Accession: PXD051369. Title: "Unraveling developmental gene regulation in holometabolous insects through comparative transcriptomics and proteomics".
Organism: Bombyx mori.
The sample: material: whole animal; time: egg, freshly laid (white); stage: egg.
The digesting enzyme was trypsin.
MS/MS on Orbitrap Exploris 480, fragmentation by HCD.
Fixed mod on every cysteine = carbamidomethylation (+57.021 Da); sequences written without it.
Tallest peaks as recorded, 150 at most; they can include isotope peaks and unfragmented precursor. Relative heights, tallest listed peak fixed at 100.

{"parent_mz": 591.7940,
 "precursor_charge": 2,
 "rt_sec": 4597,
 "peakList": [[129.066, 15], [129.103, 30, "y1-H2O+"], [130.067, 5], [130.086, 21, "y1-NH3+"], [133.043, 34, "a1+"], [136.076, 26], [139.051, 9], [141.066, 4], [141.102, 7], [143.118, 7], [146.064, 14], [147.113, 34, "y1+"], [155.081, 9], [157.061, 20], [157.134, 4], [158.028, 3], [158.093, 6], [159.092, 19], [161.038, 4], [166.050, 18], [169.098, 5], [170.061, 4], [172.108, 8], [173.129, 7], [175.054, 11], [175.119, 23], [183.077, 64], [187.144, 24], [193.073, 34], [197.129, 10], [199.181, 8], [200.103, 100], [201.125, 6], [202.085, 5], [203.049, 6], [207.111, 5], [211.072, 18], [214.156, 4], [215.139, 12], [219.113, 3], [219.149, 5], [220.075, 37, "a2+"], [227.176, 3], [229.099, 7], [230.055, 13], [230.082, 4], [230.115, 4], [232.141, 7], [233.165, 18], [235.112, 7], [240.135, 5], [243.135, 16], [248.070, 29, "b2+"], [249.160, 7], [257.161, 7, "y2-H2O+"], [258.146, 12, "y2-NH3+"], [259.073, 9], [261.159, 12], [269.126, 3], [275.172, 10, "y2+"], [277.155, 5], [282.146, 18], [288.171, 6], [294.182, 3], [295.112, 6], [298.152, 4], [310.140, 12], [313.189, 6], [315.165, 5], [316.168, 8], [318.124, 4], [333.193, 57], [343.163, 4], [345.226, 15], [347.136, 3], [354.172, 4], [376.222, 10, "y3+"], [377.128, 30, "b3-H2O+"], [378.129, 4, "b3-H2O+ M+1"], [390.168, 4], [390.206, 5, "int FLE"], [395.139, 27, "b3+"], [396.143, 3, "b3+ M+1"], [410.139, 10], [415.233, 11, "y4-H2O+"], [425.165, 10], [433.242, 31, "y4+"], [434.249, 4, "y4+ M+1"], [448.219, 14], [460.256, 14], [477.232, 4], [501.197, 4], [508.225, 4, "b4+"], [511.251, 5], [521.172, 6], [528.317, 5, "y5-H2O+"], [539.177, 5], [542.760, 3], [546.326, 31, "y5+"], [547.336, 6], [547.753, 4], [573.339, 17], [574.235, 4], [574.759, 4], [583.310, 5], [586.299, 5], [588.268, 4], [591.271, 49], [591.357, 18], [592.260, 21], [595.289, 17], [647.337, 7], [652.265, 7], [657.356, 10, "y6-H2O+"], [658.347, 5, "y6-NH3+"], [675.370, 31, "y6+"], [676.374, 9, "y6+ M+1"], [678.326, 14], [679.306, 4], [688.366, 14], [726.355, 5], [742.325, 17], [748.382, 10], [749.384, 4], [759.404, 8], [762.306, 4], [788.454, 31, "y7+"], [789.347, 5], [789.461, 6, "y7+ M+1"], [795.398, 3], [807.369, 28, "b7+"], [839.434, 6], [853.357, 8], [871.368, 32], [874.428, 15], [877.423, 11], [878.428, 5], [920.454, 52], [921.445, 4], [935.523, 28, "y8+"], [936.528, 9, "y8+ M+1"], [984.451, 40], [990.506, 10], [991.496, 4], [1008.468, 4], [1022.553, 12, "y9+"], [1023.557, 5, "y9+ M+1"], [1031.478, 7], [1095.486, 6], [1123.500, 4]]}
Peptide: CSFLEIGTQK
Match probability: 0.99
Precursor mass error: -1.4 ppm
Matched intensity: 29%
Protein match: Uncharacterized protein (A0A8R2LV52)
Protein's organism: Bombyx mori
Residues the ladder does not order: none
Probably mixed in: AQIEM(+15.99)FDWK, 2+, precursor 592.27. Ions: b2+ 200.103, b3+ 313.189, y2+ 333.193, y3+ 448.219, y4+ 595.289, y5+ 742.325, y6+ 871.368, y7+ 984.451